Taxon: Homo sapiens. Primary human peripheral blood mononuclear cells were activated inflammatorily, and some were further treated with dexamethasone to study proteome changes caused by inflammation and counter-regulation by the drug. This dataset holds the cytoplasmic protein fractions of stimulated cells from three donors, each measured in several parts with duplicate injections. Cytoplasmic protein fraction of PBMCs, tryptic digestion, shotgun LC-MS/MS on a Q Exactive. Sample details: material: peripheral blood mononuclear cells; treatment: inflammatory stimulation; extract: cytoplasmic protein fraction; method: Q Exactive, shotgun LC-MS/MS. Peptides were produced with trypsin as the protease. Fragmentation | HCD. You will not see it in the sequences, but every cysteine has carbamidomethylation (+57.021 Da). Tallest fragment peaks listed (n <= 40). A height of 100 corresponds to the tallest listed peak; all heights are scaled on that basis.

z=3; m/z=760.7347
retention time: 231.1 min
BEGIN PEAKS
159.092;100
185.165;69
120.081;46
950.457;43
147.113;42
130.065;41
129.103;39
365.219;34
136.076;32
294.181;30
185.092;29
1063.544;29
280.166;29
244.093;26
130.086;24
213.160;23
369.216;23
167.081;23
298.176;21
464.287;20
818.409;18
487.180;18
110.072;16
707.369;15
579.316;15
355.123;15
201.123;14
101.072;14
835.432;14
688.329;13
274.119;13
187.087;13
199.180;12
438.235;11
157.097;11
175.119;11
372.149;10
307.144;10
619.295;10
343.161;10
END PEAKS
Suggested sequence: VLPSIASYSWLLDQQDVAFK
Assignment confidence: near certain, 99%
Competing matches: none
Modifications: none; Formula: C107H162N24O31; Calculated monoisotopic mass: 2279.1838 Da; Precursor mass error: -0.7 ppm; Intensity explained: 85%; Bonds covered: 10 of 19; From protein: Cis-aconitate decarboxylase (ACOD1, A6NK06); Location: 253-272
Ion assignments:
101.072,immonium Q
120.081,immonium F
129.103,y1-H2O
130.086,y1-NH3
136.076,immonium Y
147.113,y1
157.097,int. PS-CO
159.092,immonium W
167.081,int. PS-H2O
185.092,int. PS
185.165,a2
201.123,int. SI
213.160,b2
244.093,int. DQ
274.119,int. SW
280.166,int. LPS-H2O
294.181,y2
298.176,int. LPS
343.161,int. QDV
365.219,y3
369.216,int. PSIA
372.149,int. DQQ
464.287,y4
487.180,int. DQQD
579.316,y5
707.369,y6
818.409,y7-NH3
835.432,y7
950.457,y8
1063.544,y9